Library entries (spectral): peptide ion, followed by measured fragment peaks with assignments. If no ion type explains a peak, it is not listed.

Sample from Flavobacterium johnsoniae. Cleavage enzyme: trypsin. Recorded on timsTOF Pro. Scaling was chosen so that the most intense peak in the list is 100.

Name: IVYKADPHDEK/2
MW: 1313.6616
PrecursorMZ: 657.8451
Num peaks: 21
213.160 3 b2
376.220 3 b3
391.185 5 y3
478.232 15 internal YKAD
528.234 8 y4
542.754 4 y9-H2O^2
575.346 4 b5
584.777 4 b10^2
607.287 8 y5-H2O
625.294 100 y5
648.830 6 parent-H2O^2
672.379 5 b6-H2O
690.385 47 b6
723.299 5 y6-NH3
740.324 7 y6
811.360 43 y7
924.498 3 b8
939.458 38 y8
1039.536 4 b9
1102.512 94 y9
1201.594 10 y10
Confidence: strong

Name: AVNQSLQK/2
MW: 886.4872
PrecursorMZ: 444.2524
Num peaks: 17
243.107 7 internal NQ
257.162 3 a3
258.144 7 y2-NH3
275.172 5 y2
388.255 9 y3
458.258 2 y4-NH3
475.288 28 y4
482.237 5 b5-H2O
585.338 4 y5-H2O
586.322 11 y5-NH3
595.316 2 b6-H2O
603.348 19 y5
699.380 3 y6-H2O
700.362 34 y6-NH3
717.390 100 y6
799.431 5 y7-NH3
816.459 6 y7
Confidence: very strong

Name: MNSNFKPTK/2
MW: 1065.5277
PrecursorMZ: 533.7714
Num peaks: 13
345.216 30 y3
349.149 6 internal SNF
447.168 7 b4
463.194 10 internal NSNF
477.248 39 internal SNFK
620.367 19 y5
705.295 6 b6-NH3
734.433 7 y6
821.454 86 y7
917.482 37 y8-H2O
918.470 36 y8-NH3
935.477 100 y8
1066.541 98 parent
Confidence: very strong